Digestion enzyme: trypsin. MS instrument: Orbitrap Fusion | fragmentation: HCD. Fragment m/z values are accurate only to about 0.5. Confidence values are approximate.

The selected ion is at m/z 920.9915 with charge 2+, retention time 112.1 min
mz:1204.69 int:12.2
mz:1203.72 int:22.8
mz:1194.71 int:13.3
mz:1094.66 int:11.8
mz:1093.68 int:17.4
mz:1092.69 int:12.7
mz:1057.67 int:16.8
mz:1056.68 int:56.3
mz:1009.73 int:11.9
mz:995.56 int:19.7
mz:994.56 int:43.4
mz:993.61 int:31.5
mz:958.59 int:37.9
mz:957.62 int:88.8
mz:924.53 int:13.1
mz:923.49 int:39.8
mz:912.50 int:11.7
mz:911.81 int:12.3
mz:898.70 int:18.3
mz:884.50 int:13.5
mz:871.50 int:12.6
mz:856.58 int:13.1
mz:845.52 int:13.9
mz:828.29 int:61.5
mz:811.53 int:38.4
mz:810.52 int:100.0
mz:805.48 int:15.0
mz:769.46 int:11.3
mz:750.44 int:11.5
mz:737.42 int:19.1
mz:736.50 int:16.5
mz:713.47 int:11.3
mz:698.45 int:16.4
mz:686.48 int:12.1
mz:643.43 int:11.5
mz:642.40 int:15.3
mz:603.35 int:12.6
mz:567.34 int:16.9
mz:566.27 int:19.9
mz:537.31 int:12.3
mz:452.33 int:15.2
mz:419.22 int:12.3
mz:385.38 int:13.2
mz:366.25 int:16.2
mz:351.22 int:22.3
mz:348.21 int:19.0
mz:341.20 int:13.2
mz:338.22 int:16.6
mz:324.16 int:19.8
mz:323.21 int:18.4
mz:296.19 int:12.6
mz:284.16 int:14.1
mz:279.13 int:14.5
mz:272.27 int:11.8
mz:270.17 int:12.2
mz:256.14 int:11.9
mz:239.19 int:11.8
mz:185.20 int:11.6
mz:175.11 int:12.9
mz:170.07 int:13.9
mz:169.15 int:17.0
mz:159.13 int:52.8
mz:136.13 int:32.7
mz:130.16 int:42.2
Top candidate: WPGPVTFVFPAPATTPR
Confidence in the match: 0.99
Formula: C90H129N21O21 | Precursor mass error: +0.7 ppm | Backbone bonds with an ion: 12 of 16
Peaks accounted for:
m/z 175.11: y1+
m/z 256.14: a2+
m/z 272.27: y2+
m/z 284.16: b2+
m/z 323.21: b3-H2O+
m/z 341.20: b3+
m/z 537.31: b5+
m/z 642.40: y6+
m/z 713.47: y7+
m/z 810.52: y8+
m/z 811.53: y8+ 13C
m/z 828.29: y16++
m/z 884.50: b8+
m/z 957.62: y9+
m/z 958.59: y9+ 13C
m/z 1056.68: y10+
m/z 1057.67: y10+ 13C
m/z 1203.72: y11+
m/z 1204.69: y11+ 13C